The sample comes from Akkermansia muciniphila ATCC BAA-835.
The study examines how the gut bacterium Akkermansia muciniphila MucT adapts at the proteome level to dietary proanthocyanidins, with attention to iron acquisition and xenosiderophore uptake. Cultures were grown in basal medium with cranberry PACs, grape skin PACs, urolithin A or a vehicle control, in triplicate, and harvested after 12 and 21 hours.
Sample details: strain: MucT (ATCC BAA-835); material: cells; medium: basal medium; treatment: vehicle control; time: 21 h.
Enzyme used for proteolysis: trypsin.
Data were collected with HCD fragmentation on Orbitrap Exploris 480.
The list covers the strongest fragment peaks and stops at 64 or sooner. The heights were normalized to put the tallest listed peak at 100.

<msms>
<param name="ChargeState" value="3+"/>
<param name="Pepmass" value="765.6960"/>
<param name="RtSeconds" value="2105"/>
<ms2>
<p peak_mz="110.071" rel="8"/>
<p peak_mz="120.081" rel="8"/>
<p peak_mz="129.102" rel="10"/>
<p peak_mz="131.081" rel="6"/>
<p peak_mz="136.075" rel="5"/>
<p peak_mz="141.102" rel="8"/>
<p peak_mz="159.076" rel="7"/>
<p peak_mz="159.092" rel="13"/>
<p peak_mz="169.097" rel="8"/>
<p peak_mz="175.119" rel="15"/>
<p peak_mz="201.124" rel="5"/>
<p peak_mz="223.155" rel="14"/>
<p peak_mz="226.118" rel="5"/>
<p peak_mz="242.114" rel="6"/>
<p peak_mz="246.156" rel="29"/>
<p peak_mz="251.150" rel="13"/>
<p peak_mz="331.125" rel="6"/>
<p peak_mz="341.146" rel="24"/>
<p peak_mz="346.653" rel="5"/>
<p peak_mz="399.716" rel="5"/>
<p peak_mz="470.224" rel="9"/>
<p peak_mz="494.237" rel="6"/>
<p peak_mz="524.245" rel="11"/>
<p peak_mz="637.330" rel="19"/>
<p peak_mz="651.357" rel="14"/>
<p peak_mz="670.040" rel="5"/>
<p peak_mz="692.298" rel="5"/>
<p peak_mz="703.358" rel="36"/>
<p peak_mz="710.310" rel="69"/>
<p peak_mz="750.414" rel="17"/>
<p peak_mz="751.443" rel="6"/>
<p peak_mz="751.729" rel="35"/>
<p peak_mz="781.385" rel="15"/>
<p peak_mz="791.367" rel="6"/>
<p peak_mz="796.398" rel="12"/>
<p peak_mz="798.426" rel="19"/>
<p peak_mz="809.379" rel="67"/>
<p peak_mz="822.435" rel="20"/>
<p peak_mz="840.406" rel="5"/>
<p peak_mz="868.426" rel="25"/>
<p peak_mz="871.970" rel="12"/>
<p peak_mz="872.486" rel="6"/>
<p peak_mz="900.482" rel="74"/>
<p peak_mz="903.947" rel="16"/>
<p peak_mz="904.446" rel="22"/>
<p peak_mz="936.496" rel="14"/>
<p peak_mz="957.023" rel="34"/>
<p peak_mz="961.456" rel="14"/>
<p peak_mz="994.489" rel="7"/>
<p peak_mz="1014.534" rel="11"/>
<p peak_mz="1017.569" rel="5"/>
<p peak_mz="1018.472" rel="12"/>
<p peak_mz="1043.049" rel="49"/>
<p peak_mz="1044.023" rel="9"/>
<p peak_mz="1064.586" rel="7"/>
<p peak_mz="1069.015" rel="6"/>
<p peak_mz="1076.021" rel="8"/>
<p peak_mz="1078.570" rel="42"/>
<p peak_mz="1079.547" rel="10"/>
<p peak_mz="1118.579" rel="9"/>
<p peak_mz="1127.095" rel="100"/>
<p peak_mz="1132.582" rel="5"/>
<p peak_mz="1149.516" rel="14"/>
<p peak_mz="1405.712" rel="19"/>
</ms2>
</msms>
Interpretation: ASTNDAGSWPEDKWLLYDAR, 99%
Modifications: none; Calculated mass: 2294.0604 Da; Precursor mass error: +2.5 ppm; Explained intensity: 29%; Backbone bonds with an ion: 14 of 19; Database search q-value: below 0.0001; Precursor neutral mass: 2294.066 Da; Order not shown by the fragments: A1-S2, G7-S8, P10-D12, Y17-D18
Ion assignments: {"y1": 175.119, "y2": 246.156, "y4": 524.245, "y5": 637.330, "y6": 750.414, "y7": 936.496, "y8": 1064.586, "y11": 1405.712, "y11 2+": 703.358, "y12 2+": 796.398, "y14 2+": 868.426, "y15 2+": 903.947, "y16 2+": 961.456, "y17 2+": 1018.472, "b2": 159.076, "b3-H2O": 242.114, "a2": 131.081, "int. TND": 331.125, "int. PEDK": 470.224, "immonium Y": 136.075, "immonium W": 159.092, "y15 2+ isotope": 904.446}
Likely also present: HIGADTDVPAGDIGVGGREIGYLFGQYKR, charge 4, m/z 766.14; its peaks: b2 251.150, b5 494.237, y5 651.357, b7 710.310, y6 798.426, b8 809.379, b12 1149.516